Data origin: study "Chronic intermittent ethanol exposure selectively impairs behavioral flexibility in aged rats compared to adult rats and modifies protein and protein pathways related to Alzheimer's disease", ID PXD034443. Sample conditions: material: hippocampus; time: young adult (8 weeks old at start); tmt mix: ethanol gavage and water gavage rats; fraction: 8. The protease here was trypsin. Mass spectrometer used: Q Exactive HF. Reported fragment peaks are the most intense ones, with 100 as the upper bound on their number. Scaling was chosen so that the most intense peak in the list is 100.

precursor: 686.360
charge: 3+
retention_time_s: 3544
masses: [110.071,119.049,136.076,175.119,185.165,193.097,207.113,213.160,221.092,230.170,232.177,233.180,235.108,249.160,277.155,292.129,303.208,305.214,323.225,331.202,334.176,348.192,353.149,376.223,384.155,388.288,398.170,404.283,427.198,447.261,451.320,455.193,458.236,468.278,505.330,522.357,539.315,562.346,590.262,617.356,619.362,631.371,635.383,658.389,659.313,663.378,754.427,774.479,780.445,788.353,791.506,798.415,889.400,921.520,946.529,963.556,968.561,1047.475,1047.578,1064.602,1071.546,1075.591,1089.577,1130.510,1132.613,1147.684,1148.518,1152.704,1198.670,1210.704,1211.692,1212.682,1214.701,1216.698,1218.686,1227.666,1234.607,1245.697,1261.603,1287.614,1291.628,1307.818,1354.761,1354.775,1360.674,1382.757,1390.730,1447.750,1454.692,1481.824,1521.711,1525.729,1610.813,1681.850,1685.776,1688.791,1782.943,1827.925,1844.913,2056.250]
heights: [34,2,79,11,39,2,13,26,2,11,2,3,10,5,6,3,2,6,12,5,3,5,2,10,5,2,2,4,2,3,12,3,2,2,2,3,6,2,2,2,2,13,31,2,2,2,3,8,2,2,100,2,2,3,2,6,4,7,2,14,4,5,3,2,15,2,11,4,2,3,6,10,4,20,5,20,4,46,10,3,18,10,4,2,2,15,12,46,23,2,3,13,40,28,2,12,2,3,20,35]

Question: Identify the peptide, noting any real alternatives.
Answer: VLYAYGYYTGDPSK[TMTpro]R (very strong, 99%)

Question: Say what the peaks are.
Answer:
- 136.08: Imm-Y
- 175.12: y1
- 185.17: a2
- 193.10: int. YG-CO
- 207.11: int. YA-CO
- 213.16: b2
- 221.09: int. YG
- 235.11: int. YA
- 249.16: int. LY-CO
- 277.16: int. LY
- 292.13: int. AYG
- 305.21: intact tag
- 348.19: int. LYA
- 376.22: b3
- 384.16: int. YGY
- 398.17: int. YAY
- 447.26: b4
- 455.19: int. YAYG
- 774.48: y4-NH3
- 791.51: y4
- 946.53: y6-NH3
- 963.56: y6
- 1047.58: y7-NH3
- 1064.60: y7
- 1227.67: y8
- 1390.73: y9
- 1447.75: y10
- 1610.81: y11
- 1681.85: y12
- 1844.91: y13